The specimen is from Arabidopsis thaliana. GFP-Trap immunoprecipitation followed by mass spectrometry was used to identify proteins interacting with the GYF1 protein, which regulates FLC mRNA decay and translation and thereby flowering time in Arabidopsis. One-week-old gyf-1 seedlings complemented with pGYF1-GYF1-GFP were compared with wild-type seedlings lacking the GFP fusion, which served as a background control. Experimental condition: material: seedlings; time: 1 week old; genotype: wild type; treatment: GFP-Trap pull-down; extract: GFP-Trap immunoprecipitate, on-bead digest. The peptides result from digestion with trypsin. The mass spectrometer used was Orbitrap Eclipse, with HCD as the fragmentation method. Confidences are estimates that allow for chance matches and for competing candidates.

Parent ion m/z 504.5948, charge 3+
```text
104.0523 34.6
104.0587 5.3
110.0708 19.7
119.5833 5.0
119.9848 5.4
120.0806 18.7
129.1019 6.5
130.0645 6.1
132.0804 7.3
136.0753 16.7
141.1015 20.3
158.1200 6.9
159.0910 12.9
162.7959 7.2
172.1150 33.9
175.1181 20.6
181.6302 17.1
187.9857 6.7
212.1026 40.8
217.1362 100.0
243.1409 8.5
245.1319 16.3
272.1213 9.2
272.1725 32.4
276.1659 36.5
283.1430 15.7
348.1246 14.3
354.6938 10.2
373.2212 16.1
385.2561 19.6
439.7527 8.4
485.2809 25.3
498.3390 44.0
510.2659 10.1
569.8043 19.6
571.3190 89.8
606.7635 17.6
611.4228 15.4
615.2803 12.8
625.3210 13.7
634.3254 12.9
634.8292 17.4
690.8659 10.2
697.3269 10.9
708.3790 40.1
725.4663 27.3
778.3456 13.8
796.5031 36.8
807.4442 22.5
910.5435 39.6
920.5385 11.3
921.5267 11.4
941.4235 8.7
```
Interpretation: MLESMIVHPTPTR (secure, 99%)
Molecular formula: C65H110N18O19S2; Monoisotopic mass: 1510.7636 Da; Share of listed intensity explained: 46%; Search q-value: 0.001; Precursor neutral mass: 1510.763 Da; Cleavage: one end was not made by the enzyme; Residues whose order the peaks leave open: S4-M5, P9-T10
Labelled peaks:
a2: 217.1362
y5: 571.3190
y6: 708.3790
y2: 276.1659
Imm-M: 104.0523
y7: 807.4442
y1: 175.1181
Imm-H: 110.0708
y10++: 569.8043
y11++ M+1: 634.8292
b2: 245.1319
y3: 373.2212
internal-ESM: 348.1246
y11-H2O++: 625.3210
y11++: 634.3254
y8: 920.5385
y6++: 354.6938
y12++: 690.8659